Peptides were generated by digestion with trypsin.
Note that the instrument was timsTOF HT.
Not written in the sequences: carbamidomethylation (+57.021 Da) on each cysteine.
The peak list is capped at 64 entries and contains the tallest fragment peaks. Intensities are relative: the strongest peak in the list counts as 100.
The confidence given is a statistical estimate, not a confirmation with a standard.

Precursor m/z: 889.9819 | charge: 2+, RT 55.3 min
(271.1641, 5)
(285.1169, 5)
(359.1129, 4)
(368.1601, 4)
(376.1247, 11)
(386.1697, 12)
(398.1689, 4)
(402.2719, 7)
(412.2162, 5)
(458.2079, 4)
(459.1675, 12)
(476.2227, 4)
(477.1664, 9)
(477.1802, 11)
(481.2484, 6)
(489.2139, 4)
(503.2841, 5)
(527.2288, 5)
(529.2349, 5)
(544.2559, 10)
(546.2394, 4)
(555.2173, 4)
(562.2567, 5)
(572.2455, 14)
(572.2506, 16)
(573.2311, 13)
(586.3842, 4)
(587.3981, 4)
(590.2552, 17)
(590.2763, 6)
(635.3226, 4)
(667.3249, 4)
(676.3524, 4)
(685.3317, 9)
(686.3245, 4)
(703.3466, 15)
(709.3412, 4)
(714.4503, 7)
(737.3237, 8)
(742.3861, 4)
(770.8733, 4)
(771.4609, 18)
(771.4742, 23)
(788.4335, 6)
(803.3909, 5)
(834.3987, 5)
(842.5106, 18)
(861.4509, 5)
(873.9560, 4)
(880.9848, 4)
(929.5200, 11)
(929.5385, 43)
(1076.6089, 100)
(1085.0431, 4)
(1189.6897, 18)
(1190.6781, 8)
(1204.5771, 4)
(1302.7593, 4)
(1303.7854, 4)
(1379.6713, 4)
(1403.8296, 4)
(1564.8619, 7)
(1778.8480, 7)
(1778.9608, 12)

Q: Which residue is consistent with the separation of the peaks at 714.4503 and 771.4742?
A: A gap of 57.0239 fits glycine (G), residue mass 57.0215.

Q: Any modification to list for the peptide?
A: No modifications to list.

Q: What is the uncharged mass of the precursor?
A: Evaluating 2 × (m/z − 1.00728) gives 1777.949 Da.

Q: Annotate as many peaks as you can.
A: 402.2719 = y4, 586.3842 = y6, 714.4503 = y7, 771.4742 = y8, 842.5106 = y9, 929.5385 = y10, 1076.6089 = y11, 1189.6897 = y12, 1302.7593 = y13, 1403.8296 = y14, 376.1247 = b3, 477.1802 = b4, 590.2552 = b5, 703.3466 = b6, 459.1675 = b4-H2O, 572.2506 = b5-H2O, 573.2311 = b5-NH3, 685.3317 = b6-H2O, 686.3245 = b6-NH3, 880.9848 = precursor-H2O++, 489.2139 = int NCTL

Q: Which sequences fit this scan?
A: TNCTLIFSAGQALLAAK
Conf.: 0.99

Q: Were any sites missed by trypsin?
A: Zero.

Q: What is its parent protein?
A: Probable transaldolase (fsa, A0A3M7L8T4), residues 108 to 124.